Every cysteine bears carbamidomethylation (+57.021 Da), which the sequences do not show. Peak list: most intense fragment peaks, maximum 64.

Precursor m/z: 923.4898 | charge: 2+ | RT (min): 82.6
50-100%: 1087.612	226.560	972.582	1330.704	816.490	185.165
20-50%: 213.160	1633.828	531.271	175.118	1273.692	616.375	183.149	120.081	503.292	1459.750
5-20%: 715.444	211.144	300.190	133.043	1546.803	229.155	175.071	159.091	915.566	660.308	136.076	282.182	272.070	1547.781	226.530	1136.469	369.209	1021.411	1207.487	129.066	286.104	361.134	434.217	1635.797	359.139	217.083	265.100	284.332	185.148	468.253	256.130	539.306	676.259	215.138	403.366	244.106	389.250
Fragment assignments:
175.12,y1 +R
389.25,y3 +TI
503.29,y4 +N
616.38,y5 +I
715.44,y6 +V
816.49,y7 +T
915.57,y8 +V
972.58,y9 +G
1087.61,y10 +D
1273.69,y11 +W
1330.70,y12 +G
1459.75,y13 +E
1546.80,y14 +S
1633.83,y15 +S
213.16,b2 +IV
300.19,b3 +S
282.18,b3-H2O
369.21,b4-H2O
185.17,a2
175.07,int SS
215.14,int TI
217.08,int SE
244.11,int GW
361.13,int SSEG
159.09,immonium W
Proposed peptide: IVSSEGWDGVTVINTIR (near certain)
Error: +1.0 ppm
Cleavages seen: 14 of 16
Protein: Dihydroorotate dehydrogenase (CBS1_01835, A0ABX5QR67)
Protein positions: 178-194
Species: Fervidobacterium changbaicum
Observed mass: 1844.965 Da
Stretches of unproven order: I1-V2, T15-I16

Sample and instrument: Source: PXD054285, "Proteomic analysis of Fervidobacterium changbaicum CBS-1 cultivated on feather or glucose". Material from Fervidobacterium changbaicum was analysed. The sample: strain: CBS-1; genome: CP026721. Protein digestion was performed with trypsin. The measurements were made on Orbitrap Exploris 480.